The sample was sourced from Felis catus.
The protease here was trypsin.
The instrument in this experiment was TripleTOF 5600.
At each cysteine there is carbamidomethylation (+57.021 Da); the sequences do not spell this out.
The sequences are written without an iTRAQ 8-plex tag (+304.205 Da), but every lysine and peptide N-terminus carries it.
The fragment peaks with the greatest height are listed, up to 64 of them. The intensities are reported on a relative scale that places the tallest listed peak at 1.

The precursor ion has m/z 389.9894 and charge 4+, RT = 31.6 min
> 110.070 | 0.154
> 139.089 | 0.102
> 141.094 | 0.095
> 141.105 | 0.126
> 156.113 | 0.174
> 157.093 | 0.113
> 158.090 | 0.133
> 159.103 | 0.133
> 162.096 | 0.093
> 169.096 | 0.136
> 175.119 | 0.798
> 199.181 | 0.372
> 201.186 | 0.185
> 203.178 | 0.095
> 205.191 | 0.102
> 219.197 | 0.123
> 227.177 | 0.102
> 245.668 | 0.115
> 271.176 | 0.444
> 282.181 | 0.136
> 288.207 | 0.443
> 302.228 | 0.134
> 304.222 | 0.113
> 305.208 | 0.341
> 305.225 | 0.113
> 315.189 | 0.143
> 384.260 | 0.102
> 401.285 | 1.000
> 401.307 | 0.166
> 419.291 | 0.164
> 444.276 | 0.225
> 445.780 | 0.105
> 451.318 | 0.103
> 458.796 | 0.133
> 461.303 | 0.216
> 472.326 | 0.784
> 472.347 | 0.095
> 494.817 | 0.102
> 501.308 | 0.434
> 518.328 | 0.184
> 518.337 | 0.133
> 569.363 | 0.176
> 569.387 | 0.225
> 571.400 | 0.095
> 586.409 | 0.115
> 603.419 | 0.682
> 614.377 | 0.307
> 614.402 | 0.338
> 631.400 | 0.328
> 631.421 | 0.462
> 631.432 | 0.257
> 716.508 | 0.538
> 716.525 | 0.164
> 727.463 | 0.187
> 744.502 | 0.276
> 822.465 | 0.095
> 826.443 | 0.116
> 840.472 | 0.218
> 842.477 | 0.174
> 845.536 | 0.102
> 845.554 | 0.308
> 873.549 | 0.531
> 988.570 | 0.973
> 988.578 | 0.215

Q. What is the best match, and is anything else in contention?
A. RGLIEDPALIR - almost certain, 99%

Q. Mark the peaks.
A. 158.090 (y1-NH3); 169.096 (int(PA)); 175.119 (y1); 199.181 (int(LI-CO)); 227.177 (int(LI)); 271.176 (y2-NH3); 282.181 (int(PAL)); 288.207 (y2); 384.260 (y3-NH3); 401.285 (y3); 472.326 (y4); 501.308 (b2-NH3); 518.337 (b2); 569.387 (y5); 603.419 (a3); 614.402 (b3-NH3); 631.421 (b3); 716.508 (a4); 744.502 (b4); 845.554 (a5); 873.549 (b5); 988.570 (b6)

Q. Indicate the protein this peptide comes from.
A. NADH dehydrogenase [ubiquinone] 1 beta subcomplex subunit 4 (NDUFB4, A0ABI7YHT9), residues 57 to 67.

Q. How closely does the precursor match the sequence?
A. The m/z calculates to 389.9911, so the error is -4.4 ppm.

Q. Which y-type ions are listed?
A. y1, y2, y3, y4 and y5.